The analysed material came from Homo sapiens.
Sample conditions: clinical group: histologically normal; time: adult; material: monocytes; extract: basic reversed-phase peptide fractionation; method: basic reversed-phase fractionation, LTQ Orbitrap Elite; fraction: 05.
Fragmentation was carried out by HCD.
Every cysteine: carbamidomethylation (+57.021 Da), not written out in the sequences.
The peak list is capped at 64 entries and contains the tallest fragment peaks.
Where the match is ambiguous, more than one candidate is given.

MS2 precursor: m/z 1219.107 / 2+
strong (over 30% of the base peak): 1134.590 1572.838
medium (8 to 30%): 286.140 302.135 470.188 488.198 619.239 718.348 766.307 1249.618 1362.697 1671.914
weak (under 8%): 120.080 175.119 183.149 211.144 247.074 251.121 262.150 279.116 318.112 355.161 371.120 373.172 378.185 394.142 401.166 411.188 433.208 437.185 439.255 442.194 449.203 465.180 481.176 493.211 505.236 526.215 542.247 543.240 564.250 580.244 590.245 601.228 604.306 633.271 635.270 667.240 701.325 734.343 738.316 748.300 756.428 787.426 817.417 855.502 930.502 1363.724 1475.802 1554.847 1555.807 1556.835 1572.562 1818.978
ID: SDVADMFVPLLDGFLVNVNESR
How sure: confident
Molecular formula: C108H169N27O35S
Monoisotopic mass: 2436.1995 Da
Explained intensity: 82%
Cleavages seen: 16 of 21
Measured neutral mass: 2436.199 Da
Peak identities: 1572.838 y14; 1134.590 y10; 1671.914 y15; 488.198 b5; 1249.618 y11; 302.135 b3; 619.239 b6; 766.307 b7; 718.348 y6; 286.140 int. DVA; 1362.697 y12; 470.188 b5-H2O; 930.502 y8; 1818.978 y16; 817.417 y7; 394.142 int. DMF; 505.236 y4; 601.228 b6-H2O; 318.112 int. ADM; 262.150 y2; 279.116 int. MF; 465.180 int. ADMF; 1555.807 y14-NH3; 439.255 int. PLLD; 748.300 b7-H2O; 247.074 int. DM; 401.166 int. DVAD; 373.172 b4; 175.119 y1; 183.149 int. PL-CO; 604.306 y5; 120.080 imm F; 211.144 int. PL; 251.121 int. MF-CO; 433.208 int. LDGF; 355.161 b4-H2O; 701.325 y6-NH3; 493.211 int. DMFV; 738.316 a7; 378.185 int. MFV